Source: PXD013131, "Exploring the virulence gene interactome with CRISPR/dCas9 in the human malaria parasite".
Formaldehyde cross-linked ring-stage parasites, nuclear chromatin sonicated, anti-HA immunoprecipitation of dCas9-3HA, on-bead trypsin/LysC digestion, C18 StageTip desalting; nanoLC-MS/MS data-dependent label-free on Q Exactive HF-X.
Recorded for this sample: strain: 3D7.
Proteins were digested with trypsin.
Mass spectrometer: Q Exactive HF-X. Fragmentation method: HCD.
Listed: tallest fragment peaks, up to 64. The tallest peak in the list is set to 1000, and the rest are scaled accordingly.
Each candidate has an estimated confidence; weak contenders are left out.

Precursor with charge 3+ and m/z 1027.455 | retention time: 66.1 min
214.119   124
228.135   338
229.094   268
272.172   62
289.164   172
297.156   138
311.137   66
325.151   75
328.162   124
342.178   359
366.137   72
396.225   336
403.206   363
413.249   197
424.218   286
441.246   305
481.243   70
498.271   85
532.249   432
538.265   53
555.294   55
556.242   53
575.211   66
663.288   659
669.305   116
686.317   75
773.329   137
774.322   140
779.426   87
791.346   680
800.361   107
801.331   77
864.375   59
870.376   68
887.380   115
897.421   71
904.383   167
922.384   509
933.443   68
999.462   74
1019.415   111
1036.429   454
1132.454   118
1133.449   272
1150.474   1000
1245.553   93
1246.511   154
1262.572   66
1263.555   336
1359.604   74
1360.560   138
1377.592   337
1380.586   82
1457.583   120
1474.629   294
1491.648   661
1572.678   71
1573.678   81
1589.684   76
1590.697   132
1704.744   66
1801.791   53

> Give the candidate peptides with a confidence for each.
GGLNVGGMNSFNNNNVNNLNNMQMENNR (99%)

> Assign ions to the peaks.
NV internal = 214.119, b3 = 228.135, NN internal = 229.094, y2 = 289.164, b4-NH3 = 325.151, NNV internal = 328.162, b4 = 342.178, y3 = 403.206, a5 = 413.249, b5-NH3 = 424.218, b5 = 441.246, b6-NH3 = 481.243, b6 = 498.271, y4 = 532.249, b7-NH3 = 538.265, b7 = 555.294, y5 = 663.288, b8-NH3 = 669.305, b8 = 686.317, y6-H2O = 773.329, y6-NH3 = 774.322, y6 = 791.346, b9 = 800.361, b10-NH3 = 870.376, y7-H2O = 904.383, y7 = 922.384, y8-NH3 = 1019.415, y8 = 1036.429, y9-H2O = 1132.454, y9-NH3 = 1133.449, y9 = 1150.474, b13-NH3 = 1245.553, y10-NH3 = 1246.511, b13 = 1262.572, y10 = 1263.555, y11-H2O = 1359.604, y11-NH3 = 1360.560, y11 = 1377.592, y12-NH3 = 1474.629, y12 = 1491.648, b16-NH3 = 1572.678, y13-NH3 = 1573.678, b16 = 1589.684, y13 = 1590.697, y14 = 1704.744, y15-NH3 = 1801.791

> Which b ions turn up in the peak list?
b3, b4, b5, b6, b7, b8, b9, b13 and b16.